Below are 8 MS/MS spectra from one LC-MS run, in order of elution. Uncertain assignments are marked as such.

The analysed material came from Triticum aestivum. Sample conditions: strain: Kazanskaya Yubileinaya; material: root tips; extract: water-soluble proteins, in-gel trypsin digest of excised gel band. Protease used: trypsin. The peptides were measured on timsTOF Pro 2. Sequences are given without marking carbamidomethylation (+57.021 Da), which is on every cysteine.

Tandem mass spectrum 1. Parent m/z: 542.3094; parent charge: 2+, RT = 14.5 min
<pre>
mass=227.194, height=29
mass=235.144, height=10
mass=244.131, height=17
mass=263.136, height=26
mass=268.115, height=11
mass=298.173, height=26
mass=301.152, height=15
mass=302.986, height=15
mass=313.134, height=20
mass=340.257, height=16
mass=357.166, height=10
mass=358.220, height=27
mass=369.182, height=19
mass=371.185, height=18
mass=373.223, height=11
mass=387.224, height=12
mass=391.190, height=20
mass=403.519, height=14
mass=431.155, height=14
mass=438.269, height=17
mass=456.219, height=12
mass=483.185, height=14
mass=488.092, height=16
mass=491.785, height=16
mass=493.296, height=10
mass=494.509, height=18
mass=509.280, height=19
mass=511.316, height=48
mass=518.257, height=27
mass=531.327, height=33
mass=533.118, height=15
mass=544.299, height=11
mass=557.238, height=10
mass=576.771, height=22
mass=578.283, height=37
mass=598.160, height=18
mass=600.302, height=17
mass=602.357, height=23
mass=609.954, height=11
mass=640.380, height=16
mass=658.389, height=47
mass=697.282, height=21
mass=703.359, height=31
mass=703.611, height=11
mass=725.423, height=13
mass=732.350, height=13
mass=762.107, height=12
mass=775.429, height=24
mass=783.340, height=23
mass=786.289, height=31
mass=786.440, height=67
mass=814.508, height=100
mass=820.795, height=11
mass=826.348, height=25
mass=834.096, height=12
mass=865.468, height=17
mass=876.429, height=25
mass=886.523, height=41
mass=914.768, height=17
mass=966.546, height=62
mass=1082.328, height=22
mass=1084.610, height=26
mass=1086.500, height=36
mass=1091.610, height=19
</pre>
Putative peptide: TPVQLTATPR
How sure: 0.90
Assignments:
<pre>
mass=227.194, height=29 [?]
mass=235.144, height=10 [?]
mass=244.131, height=17 [?]
mass=263.136, height=26 [?]
mass=268.115, height=11 [?]
mass=298.173, height=26 [b3]
mass=301.152, height=15 [?]
mass=302.986, height=15 [?]
mass=313.134, height=20 [?]
mass=340.257, height=16 [?]
mass=357.166, height=10 [?]
mass=358.220, height=27 [?]
mass=369.182, height=19 [?]
mass=371.185, height=18 [?]
mass=373.223, height=11 [y3]
mass=387.224, height=12 [?]
mass=391.190, height=20 [?]
mass=403.519, height=14 [?]
mass=431.155, height=14 [?]
mass=438.269, height=17 [?]
mass=456.219, height=12 [?]
mass=483.185, height=14 [?]
mass=488.092, height=16 [?]
mass=491.785, height=16 [y9(2+)]
mass=493.296, height=10 [?]
mass=494.509, height=18 [?]
mass=509.280, height=19 [?]
mass=511.316, height=48 [?]
mass=518.257, height=27 [?]
mass=531.327, height=33 [?]
mass=533.118, height=15 [?]
mass=544.299, height=11 [?]
mass=557.238, height=10 [?]
mass=576.771, height=22 [?]
mass=578.283, height=37 [?]
mass=598.160, height=18 [?]
mass=600.302, height=17 [?]
mass=602.357, height=23 [?]
mass=609.954, height=11 [?]
mass=640.380, height=16 [y6-H2O]
mass=658.389, height=47 [y6]
mass=697.282, height=21 [?]
mass=703.359, height=31 [?]
mass=703.611, height=11 [?]
mass=725.423, height=13 [?]
mass=732.350, height=13 [?]
mass=762.107, height=12 [?]
mass=775.429, height=24 [?]
mass=783.340, height=23 [?]
mass=786.289, height=31 [?]
mass=786.440, height=67 [y7]
mass=814.508, height=100 [?]
mass=820.795, height=11 [?]
mass=826.348, height=25 [?]
mass=834.096, height=12 [?]
mass=865.468, height=17 [?]
mass=876.429, height=25 [?]
mass=886.523, height=41 [?]
mass=914.768, height=17 [?]
mass=966.546, height=62 [?]
mass=1082.328, height=22 [?]
mass=1084.610, height=26 [?]
mass=1086.500, height=36 [?]
mass=1091.610, height=19 [?]
</pre>

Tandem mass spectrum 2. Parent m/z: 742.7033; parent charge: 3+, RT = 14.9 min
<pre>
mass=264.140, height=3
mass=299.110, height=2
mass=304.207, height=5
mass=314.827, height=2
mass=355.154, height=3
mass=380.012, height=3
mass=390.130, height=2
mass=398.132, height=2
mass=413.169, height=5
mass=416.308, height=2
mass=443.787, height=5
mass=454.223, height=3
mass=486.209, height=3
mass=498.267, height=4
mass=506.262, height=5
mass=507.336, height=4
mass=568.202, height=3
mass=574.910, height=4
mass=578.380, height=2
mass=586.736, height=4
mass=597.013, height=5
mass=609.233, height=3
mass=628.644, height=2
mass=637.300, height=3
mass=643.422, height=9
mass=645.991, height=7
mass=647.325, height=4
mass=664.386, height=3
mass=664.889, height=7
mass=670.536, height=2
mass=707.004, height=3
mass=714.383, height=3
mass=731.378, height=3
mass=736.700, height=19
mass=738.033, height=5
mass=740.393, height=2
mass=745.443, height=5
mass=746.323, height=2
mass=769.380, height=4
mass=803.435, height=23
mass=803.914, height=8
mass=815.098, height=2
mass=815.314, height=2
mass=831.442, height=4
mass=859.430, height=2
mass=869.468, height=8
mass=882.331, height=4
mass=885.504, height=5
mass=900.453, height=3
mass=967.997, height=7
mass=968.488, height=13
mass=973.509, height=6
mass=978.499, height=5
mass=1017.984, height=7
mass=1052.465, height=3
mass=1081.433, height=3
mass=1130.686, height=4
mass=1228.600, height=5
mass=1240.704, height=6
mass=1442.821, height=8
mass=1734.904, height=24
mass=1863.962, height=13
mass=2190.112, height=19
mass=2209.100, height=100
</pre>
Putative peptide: QYAEEYDAQDKELVQLKR
How sure: 0.90
Assignments:
<pre>
mass=264.140, height=3 [?]
mass=299.110, height=2 [?]
mass=304.207, height=5 [?]
mass=314.827, height=2 [?]
mass=355.154, height=3 [?]
mass=380.012, height=3 [?]
mass=390.130, height=2 [?]
mass=398.132, height=2 [?]
mass=413.169, height=5 [?]
mass=416.308, height=2 [?]
mass=443.787, height=5 [?]
mass=454.223, height=3 [?]
mass=486.209, height=3 [?]
mass=498.267, height=4 [?]
mass=506.262, height=5 [?]
mass=507.336, height=4 [y8(2+)]
mass=568.202, height=3 [?]
mass=574.910, height=4 [?]
mass=578.380, height=2 [?]
mass=586.736, height=4 [?]
mass=597.013, height=5 [?]
mass=609.233, height=3 [?]
mass=628.644, height=2 [?]
mass=637.300, height=3 [?]
mass=643.422, height=9 [y5]
mass=645.991, height=7 [?]
mass=647.325, height=4 [?]
mass=664.386, height=3 [y11(2+)]
mass=664.889, height=7 [?]
mass=670.536, height=2 [?]
mass=707.004, height=3 [?]
mass=714.383, height=3 [?]
mass=731.378, height=3 [?]
mass=736.700, height=19 [precursor-H2O(3+)]
mass=738.033, height=5 [?]
mass=740.393, height=2 [?]
mass=745.443, height=5 [?]
mass=746.323, height=2 [?]
mass=769.380, height=4 [?]
mass=803.435, height=23 [y13(2+)]
mass=803.914, height=8 [?]
mass=815.098, height=2 [?]
mass=815.314, height=2 [?]
mass=831.442, height=4 [?]
mass=859.430, height=2 [y14-NH3(2+)]
mass=869.468, height=8 [?]
mass=882.331, height=4 [b7-NH3]
mass=885.504, height=5 [?]
mass=900.453, height=3 [?]
mass=967.997, height=7 [y16(2+)]
mass=968.488, height=13 [?]
mass=973.509, height=6 [?]
mass=978.499, height=5 [?]
mass=1017.984, height=7 [b17-NH3(2+)]
mass=1052.465, height=3 [?]
mass=1081.433, height=3 [?]
mass=1130.686, height=4 [?]
mass=1228.600, height=5 [?]
mass=1240.704, height=6 [?]
mass=1442.821, height=8 [y12]
mass=1734.904, height=24 [y14]
mass=1863.962, height=13 [y15]
mass=2190.112, height=19 [?]
mass=2209.100, height=100 [?]
</pre>

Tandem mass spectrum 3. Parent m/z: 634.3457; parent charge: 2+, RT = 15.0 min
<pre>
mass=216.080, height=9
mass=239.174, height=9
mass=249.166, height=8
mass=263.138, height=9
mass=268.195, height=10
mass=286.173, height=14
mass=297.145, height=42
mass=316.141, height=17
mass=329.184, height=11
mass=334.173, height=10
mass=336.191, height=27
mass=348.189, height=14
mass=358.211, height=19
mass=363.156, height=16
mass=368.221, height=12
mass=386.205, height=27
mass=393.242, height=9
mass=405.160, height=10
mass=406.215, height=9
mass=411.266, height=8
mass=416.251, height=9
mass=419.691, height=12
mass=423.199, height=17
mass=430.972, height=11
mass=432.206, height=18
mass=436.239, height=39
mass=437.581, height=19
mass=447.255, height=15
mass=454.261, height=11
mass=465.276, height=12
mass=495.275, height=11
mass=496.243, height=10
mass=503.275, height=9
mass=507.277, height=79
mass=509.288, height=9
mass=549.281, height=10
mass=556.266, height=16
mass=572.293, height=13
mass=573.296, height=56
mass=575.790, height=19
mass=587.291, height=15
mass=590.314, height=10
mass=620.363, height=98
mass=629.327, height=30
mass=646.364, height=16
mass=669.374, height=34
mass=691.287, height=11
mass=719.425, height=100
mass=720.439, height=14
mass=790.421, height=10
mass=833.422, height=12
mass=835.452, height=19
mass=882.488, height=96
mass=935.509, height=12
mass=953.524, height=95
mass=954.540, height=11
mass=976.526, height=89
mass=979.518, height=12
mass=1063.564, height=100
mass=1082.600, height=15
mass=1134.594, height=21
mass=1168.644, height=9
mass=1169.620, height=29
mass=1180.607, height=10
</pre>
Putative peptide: VSQAYVIATSTK
How sure: 0.99
Assignments:
<pre>
mass=216.080, height=9 [?]
mass=239.174, height=9 [?]
mass=249.166, height=8 [?]
mass=263.138, height=9 [internal YV]
mass=268.195, height=10 [?]
mass=286.173, height=14 [internal IAT]
mass=297.145, height=42 [?]
mass=316.141, height=17 [?]
mass=329.184, height=11 [?]
mass=334.173, height=10 [internal AYV]
mass=336.191, height=27 [?]
mass=348.189, height=14 [?]
mass=358.211, height=19 [a4]
mass=363.156, height=16 [?]
mass=368.221, height=12 [?]
mass=386.205, height=27 [b4]
mass=393.242, height=9 [?]
mass=405.160, height=10 [?]
mass=406.215, height=9 [?]
mass=411.266, height=8 [?]
mass=416.251, height=9 [?]
mass=419.691, height=12 [?]
mass=423.199, height=17 [?]
mass=430.972, height=11 [?]
mass=432.206, height=18 [?]
mass=436.239, height=39 [y4]
mass=437.581, height=19 [?]
mass=447.255, height=15 [?]
mass=454.261, height=11 [?]
mass=465.276, height=12 [?]
mass=495.275, height=11 [?]
mass=496.243, height=10 [?]
mass=503.275, height=9 [?]
mass=507.277, height=79 [y5]
mass=509.288, height=9 [?]
mass=549.281, height=10 [?]
mass=556.266, height=16 [?]
mass=572.293, height=13 [?]
mass=573.296, height=56 [?]
mass=575.790, height=19 [?]
mass=587.291, height=15 [?]
mass=590.314, height=10 [?]
mass=620.363, height=98 [y6]
mass=629.327, height=30 [?]
mass=646.364, height=16 [?]
mass=669.374, height=34 [?]
mass=691.287, height=11 [?]
mass=719.425, height=100 [y7]
mass=720.439, height=14 [?]
mass=790.421, height=10 [?]
mass=833.422, height=12 [?]
mass=835.452, height=19 [?]
mass=882.488, height=96 [y8]
mass=935.509, height=12 [y9-H2O]
mass=953.524, height=95 [y9]
mass=954.540, height=11 [?]
mass=976.526, height=89 [?]
mass=979.518, height=12 [?]
mass=1063.564, height=100 [y10-H2O]
mass=1082.600, height=15 [?]
mass=1134.594, height=21 [?]
mass=1168.644, height=9 [y11]
mass=1169.620, height=29 [?]
mass=1180.607, height=10 [?]
</pre>

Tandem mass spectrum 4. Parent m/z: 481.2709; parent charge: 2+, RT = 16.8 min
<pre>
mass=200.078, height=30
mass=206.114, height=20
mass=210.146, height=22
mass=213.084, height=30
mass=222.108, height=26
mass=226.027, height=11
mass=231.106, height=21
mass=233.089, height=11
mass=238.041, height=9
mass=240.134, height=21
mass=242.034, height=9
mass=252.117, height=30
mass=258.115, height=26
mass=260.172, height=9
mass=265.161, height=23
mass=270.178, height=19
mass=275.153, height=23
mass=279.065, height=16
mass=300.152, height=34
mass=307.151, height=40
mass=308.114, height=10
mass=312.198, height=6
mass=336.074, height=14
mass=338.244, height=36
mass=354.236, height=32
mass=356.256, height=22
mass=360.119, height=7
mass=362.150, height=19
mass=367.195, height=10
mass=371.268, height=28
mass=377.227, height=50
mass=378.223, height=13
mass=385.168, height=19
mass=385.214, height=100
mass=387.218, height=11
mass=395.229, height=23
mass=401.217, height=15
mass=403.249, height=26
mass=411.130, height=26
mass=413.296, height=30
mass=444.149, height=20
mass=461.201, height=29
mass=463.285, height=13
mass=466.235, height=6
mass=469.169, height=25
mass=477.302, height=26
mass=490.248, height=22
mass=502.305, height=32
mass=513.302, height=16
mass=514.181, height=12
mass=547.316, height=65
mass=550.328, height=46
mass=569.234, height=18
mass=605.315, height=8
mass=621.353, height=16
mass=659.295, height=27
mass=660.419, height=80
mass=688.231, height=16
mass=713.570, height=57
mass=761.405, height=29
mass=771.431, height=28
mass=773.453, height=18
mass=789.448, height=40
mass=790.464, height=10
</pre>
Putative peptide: ATEIGIVMK
How sure: 0.90
Assignments:
<pre>
mass=200.078, height=30 [?]
mass=206.114, height=20 [?]
mass=210.146, height=22 [?]
mass=213.084, height=30 [?]
mass=222.108, height=26 [?]
mass=226.027, height=11 [?]
mass=231.106, height=21 [?]
mass=233.089, height=11 [?]
mass=238.041, height=9 [?]
mass=240.134, height=21 [?]
mass=242.034, height=9 [?]
mass=252.117, height=30 [?]
mass=258.115, height=26 [?]
mass=260.172, height=9 [?]
mass=265.161, height=23 [?]
mass=270.178, height=19 [?]
mass=275.153, height=23 [?]
mass=279.065, height=16 [?]
mass=300.152, height=34 [?]
mass=307.151, height=40 [?]
mass=308.114, height=10 [?]
mass=312.198, height=6 [?]
mass=336.074, height=14 [?]
mass=338.244, height=36 [?]
mass=354.236, height=32 [?]
mass=356.256, height=22 [?]
mass=360.119, height=7 [?]
mass=362.150, height=19 [?]
mass=367.195, height=10 [?]
mass=371.268, height=28 [?]
mass=377.227, height=50 [y3]
mass=378.223, height=13 [?]
mass=385.168, height=19 [?]
mass=385.214, height=100 [?]
mass=387.218, height=11 [?]
mass=395.229, height=23 [y7(2+)]
mass=401.217, height=15 [?]
mass=403.249, height=26 [?]
mass=411.130, height=26 [?]
mass=413.296, height=30 [?]
mass=444.149, height=20 [?]
mass=461.201, height=29 [?]
mass=463.285, height=13 [?]
mass=466.235, height=6 [?]
mass=469.169, height=25 [?]
mass=477.302, height=26 [?]
mass=490.248, height=22 [?]
mass=502.305, height=32 [?]
mass=513.302, height=16 [?]
mass=514.181, height=12 [?]
mass=547.316, height=65 [?]
mass=550.328, height=46 [?]
mass=569.234, height=18 [?]
mass=605.315, height=8 [?]
mass=621.353, height=16 [?]
mass=659.295, height=27 [?]
mass=660.419, height=80 [y6]
mass=688.231, height=16 [?]
mass=713.570, height=57 [?]
mass=761.405, height=29 [?]
mass=771.431, height=28 [y7-H2O]
mass=773.453, height=18 [?]
mass=789.448, height=40 [y7]
mass=790.464, height=10 [?]
</pre>

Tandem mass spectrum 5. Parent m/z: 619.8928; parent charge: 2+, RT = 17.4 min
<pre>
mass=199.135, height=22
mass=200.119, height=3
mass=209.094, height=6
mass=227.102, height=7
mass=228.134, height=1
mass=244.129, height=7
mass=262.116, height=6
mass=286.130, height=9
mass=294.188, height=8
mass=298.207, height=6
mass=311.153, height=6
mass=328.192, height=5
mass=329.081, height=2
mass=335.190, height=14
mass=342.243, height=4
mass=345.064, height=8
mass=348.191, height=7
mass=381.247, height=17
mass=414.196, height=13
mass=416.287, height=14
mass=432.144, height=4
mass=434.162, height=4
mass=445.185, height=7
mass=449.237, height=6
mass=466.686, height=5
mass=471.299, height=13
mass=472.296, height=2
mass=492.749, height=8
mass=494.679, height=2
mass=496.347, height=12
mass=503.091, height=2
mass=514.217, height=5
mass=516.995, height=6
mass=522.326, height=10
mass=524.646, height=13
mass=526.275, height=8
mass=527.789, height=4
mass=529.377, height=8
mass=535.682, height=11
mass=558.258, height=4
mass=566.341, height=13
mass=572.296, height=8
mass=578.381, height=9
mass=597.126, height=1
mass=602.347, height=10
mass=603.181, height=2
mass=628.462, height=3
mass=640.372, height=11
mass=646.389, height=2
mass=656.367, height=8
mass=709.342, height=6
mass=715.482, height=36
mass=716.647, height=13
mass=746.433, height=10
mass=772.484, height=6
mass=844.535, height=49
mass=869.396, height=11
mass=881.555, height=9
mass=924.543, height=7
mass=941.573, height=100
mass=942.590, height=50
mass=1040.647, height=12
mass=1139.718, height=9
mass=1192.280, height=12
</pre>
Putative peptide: VVVPESVLLKR
How sure: 0.99
Assignments:
<pre>
mass=199.135, height=22 [?]
mass=200.119, height=3 [?]
mass=209.094, height=6 [?]
mass=227.102, height=7 [?]
mass=228.134, height=1 [?]
mass=244.129, height=7 [?]
mass=262.116, height=6 [?]
mass=286.130, height=9 [?]
mass=294.188, height=8 [?]
mass=298.207, height=6 [b3]
mass=311.153, height=6 [?]
mass=328.192, height=5 [?]
mass=329.081, height=2 [?]
mass=335.190, height=14 [?]
mass=342.243, height=4 [?]
mass=345.064, height=8 [?]
mass=348.191, height=7 [?]
mass=381.247, height=17 [?]
mass=414.196, height=13 [?]
mass=416.287, height=14 [?]
mass=432.144, height=4 [?]
mass=434.162, height=4 [?]
mass=445.185, height=7 [?]
mass=449.237, height=6 [?]
mass=466.686, height=5 [?]
mass=471.299, height=13 [y8(2+)]
mass=472.296, height=2 [?]
mass=492.749, height=8 [?]
mass=494.679, height=2 [?]
mass=496.347, height=12 [?]
mass=503.091, height=2 [?]
mass=514.217, height=5 [?]
mass=516.995, height=6 [?]
mass=522.326, height=10 [?]
mass=524.646, height=13 [?]
mass=526.275, height=8 [?]
mass=527.789, height=4 [?]
mass=529.377, height=8 [y4]
mass=535.682, height=11 [?]
mass=558.258, height=4 [?]
mass=566.341, height=13 [?]
mass=572.296, height=8 [?]
mass=578.381, height=9 [?]
mass=597.126, height=1 [?]
mass=602.347, height=10 [?]
mass=603.181, height=2 [?]
mass=628.462, height=3 [y5]
mass=640.372, height=11 [?]
mass=646.389, height=2 [?]
mass=656.367, height=8 [?]
mass=709.342, height=6 [?]
mass=715.482, height=36 [y6]
mass=716.647, height=13 [?]
mass=746.433, height=10 [?]
mass=772.484, height=6 [?]
mass=844.535, height=49 [y7]
mass=869.396, height=11 [?]
mass=881.555, height=9 [?]
mass=924.543, height=7 [y8-NH3]
mass=941.573, height=100 [y8]
mass=942.590, height=50 [?]
mass=1040.647, height=12 [y9]
mass=1139.718, height=9 [y10]
mass=1192.280, height=12 [?]
</pre>

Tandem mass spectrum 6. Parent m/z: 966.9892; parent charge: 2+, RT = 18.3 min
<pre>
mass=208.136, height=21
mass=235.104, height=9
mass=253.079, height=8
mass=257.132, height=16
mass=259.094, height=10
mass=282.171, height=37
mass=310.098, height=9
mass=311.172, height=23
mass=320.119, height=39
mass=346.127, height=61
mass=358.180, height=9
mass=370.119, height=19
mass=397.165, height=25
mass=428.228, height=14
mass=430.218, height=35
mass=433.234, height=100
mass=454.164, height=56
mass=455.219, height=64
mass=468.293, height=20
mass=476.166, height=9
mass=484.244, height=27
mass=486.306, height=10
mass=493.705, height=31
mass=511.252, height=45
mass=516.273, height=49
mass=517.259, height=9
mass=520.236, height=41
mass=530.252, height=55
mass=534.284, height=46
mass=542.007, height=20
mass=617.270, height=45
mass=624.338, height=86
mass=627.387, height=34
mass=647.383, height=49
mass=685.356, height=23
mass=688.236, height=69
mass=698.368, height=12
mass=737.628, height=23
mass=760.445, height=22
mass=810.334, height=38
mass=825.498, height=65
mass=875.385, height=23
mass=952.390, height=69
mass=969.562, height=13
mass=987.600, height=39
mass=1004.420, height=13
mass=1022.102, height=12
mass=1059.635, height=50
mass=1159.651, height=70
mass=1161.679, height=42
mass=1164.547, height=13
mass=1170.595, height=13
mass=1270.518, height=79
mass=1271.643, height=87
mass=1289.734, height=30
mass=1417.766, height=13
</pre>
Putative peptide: VAESEEETAGGLLLTQASK
How sure: 0.90
Assignments:
<pre>
mass=208.136, height=21 [?]
mass=235.104, height=9 [?]
mass=253.079, height=8 [?]
mass=257.132, height=16 [?]
mass=259.094, height=10 [?]
mass=282.171, height=37 [?]
mass=310.098, height=9 [?]
mass=311.172, height=23 [?]
mass=320.119, height=39 [?]
mass=346.127, height=61 [?]
mass=358.180, height=9 [?]
mass=370.119, height=19 [?]
mass=397.165, height=25 [?]
mass=428.228, height=14 [?]
mass=430.218, height=35 [?]
mass=433.234, height=100 [y4]
mass=454.164, height=56 [?]
mass=455.219, height=64 [?]
mass=468.293, height=20 [?]
mass=476.166, height=9 [?]
mass=484.244, height=27 [?]
mass=486.306, height=10 [?]
mass=493.705, height=31 [?]
mass=511.252, height=45 [?]
mass=516.273, height=49 [y5-H2O]
mass=517.259, height=9 [y5-NH3]
mass=520.236, height=41 [?]
mass=530.252, height=55 [?]
mass=534.284, height=46 [y5]
mass=542.007, height=20 [?]
mass=617.270, height=45 [?]
mass=624.338, height=86 [?]
mass=627.387, height=34 [?]
mass=647.383, height=49 [y6]
mass=685.356, height=23 [?]
mass=688.236, height=69 [?]
mass=698.368, height=12 [?]
mass=737.628, height=23 [?]
mass=760.445, height=22 [y7]
mass=810.334, height=38 [?]
mass=825.498, height=65 [?]
mass=875.385, height=23 [?]
mass=952.390, height=69 [?]
mass=969.562, height=13 [y10-H2O]
mass=987.600, height=39 [y10]
mass=1004.420, height=13 [?]
mass=1022.102, height=12 [?]
mass=1059.635, height=50 [?]
mass=1159.651, height=70 [y12]
mass=1161.679, height=42 [?]
mass=1164.547, height=13 [?]
mass=1170.595, height=13 [?]
mass=1270.518, height=79 [?]
mass=1271.643, height=87 [?]
mass=1289.734, height=30 [?]
mass=1417.766, height=13 [y14]
</pre>

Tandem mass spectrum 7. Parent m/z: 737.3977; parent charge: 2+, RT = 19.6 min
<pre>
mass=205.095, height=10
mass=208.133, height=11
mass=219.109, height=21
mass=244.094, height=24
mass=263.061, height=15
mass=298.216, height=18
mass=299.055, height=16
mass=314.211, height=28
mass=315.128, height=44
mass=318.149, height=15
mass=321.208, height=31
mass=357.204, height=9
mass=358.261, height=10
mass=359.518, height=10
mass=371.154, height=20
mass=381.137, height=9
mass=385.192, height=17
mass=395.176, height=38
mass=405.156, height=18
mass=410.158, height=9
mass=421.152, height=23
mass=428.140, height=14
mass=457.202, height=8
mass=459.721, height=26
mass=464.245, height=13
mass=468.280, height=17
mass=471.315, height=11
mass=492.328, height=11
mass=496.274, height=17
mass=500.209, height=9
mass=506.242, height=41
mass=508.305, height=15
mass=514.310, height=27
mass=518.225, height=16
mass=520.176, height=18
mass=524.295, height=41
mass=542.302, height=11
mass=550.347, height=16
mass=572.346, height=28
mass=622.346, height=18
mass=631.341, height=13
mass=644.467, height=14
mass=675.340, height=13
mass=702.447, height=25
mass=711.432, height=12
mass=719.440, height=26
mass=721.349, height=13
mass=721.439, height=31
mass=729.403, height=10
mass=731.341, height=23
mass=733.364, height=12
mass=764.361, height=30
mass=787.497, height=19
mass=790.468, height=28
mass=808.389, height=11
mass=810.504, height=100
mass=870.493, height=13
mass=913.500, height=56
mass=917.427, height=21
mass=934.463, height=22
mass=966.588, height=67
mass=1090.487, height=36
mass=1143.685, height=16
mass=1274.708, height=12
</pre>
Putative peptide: AQDTFTPISAVVPK
How sure: 0.60
Assignments:
<pre>
mass=205.095, height=10 [?]
mass=208.133, height=11 [?]
mass=219.109, height=21 [?]
mass=244.094, height=24 [?]
mass=263.061, height=15 [?]
mass=298.216, height=18 [?]
mass=299.055, height=16 [?]
mass=314.211, height=28 [?]
mass=315.128, height=44 [b3]
mass=318.149, height=15 [?]
mass=321.208, height=31 [?]
mass=357.204, height=9 [?]
mass=358.261, height=10 [?]
mass=359.518, height=10 [?]
mass=371.154, height=20 [?]
mass=381.137, height=9 [?]
mass=385.192, height=17 [?]
mass=395.176, height=38 [?]
mass=405.156, height=18 [?]
mass=410.158, height=9 [?]
mass=421.152, height=23 [?]
mass=428.140, height=14 [?]
mass=457.202, height=8 [?]
mass=459.721, height=26 [?]
mass=464.245, height=13 [?]
mass=468.280, height=17 [?]
mass=471.315, height=11 [?]
mass=492.328, height=11 [?]
mass=496.274, height=17 [?]
mass=500.209, height=9 [?]
mass=506.242, height=41 [?]
mass=508.305, height=15 [?]
mass=514.310, height=27 [?]
mass=518.225, height=16 [?]
mass=520.176, height=18 [?]
mass=524.295, height=41 [?]
mass=542.302, height=11 [?]
mass=550.347, height=16 [?]
mass=572.346, height=28 [?]
mass=622.346, height=18 [?]
mass=631.341, height=13 [?]
mass=644.467, height=14 [?]
mass=675.340, height=13 [?]
mass=702.447, height=25 [?]
mass=711.432, height=12 [?]
mass=719.440, height=26 [?]
mass=721.349, height=13 [?]
mass=721.439, height=31 [?]
mass=729.403, height=10 [?]
mass=731.341, height=23 [?]
mass=733.364, height=12 [?]
mass=764.361, height=30 [?]
mass=787.497, height=19 [?]
mass=790.468, height=28 [?]
mass=808.389, height=11 [?]
mass=810.504, height=100 [y8]
mass=870.493, height=13 [?]
mass=913.500, height=56 [?]
mass=917.427, height=21 [?]
mass=934.463, height=22 [?]
mass=966.588, height=67 [?]
mass=1090.487, height=36 [?]
mass=1143.685, height=16 [?]
mass=1274.708, height=12 [y12]
</pre>

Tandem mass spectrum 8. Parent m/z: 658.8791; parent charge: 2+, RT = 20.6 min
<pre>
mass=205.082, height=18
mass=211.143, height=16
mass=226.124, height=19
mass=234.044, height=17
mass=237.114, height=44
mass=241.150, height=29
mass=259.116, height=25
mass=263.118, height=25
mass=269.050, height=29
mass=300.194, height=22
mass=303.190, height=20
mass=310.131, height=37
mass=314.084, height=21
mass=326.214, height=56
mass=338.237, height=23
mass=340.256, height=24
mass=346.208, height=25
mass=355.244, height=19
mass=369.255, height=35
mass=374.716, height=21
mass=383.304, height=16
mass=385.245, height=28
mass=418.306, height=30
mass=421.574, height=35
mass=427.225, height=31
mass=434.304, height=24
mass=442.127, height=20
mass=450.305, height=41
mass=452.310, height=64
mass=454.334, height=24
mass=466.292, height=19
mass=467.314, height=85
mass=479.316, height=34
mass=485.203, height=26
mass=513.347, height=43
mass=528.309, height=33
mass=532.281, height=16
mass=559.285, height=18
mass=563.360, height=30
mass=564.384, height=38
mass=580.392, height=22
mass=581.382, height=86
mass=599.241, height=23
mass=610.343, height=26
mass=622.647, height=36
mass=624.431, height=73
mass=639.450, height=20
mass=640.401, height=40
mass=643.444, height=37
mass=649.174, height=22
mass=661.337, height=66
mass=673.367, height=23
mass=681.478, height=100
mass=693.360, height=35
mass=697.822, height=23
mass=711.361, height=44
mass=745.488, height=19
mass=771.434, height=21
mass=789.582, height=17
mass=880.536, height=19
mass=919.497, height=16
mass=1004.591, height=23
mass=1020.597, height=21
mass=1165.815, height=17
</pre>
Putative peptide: VTVVFVLGGPGSGK
How sure: 0.60
Assignments:
<pre>
mass=205.082, height=18 [?]
mass=211.143, height=16 [?]
mass=226.124, height=19 [?]
mass=234.044, height=17 [?]
mass=237.114, height=44 [?]
mass=241.150, height=29 [?]
mass=259.116, height=25 [?]
mass=263.118, height=25 [?]
mass=269.050, height=29 [?]
mass=300.194, height=22 [b3]
mass=303.190, height=20 [?]
mass=310.131, height=37 [?]
mass=314.084, height=21 [?]
mass=326.214, height=56 [?]
mass=338.237, height=23 [?]
mass=340.256, height=24 [?]
mass=346.208, height=25 [?]
mass=355.244, height=19 [?]
mass=369.255, height=35 [?]
mass=374.716, height=21 [?]
mass=383.304, height=16 [?]
mass=385.245, height=28 [?]
mass=418.306, height=30 [?]
mass=421.574, height=35 [?]
mass=427.225, height=31 [y5-H2O]
mass=434.304, height=24 [?]
mass=442.127, height=20 [?]
mass=450.305, height=41 [?]
mass=452.310, height=64 [?]
mass=454.334, height=24 [?]
mass=466.292, height=19 [?]
mass=467.314, height=85 [?]
mass=479.316, height=34 [?]
mass=485.203, height=26 [?]
mass=513.347, height=43 [?]
mass=528.309, height=33 [b5-H2O]
mass=532.281, height=16 [?]
mass=559.285, height=18 [y7]
mass=563.360, height=30 [?]
mass=564.384, height=38 [?]
mass=580.392, height=22 [?]
mass=581.382, height=86 [?]
mass=599.241, height=23 [?]
mass=610.343, height=26 [?]
mass=622.647, height=36 [?]
mass=624.431, height=73 [?]
mass=639.450, height=20 [?]
mass=640.401, height=40 [?]
mass=643.444, height=37 [?]
mass=649.174, height=22 [?]
mass=661.337, height=66 [?]
mass=673.367, height=23 [?]
mass=681.478, height=100 [?]
mass=693.360, height=35 [?]
mass=697.822, height=23 [?]
mass=711.361, height=44 [?]
mass=745.488, height=19 [?]
mass=771.434, height=21 [y9]
mass=789.582, height=17 [?]
mass=880.536, height=19 [?]
mass=919.497, height=16 [?]
mass=1004.591, height=23 [?]
mass=1020.597, height=21 [?]
mass=1165.815, height=17 [?]
</pre>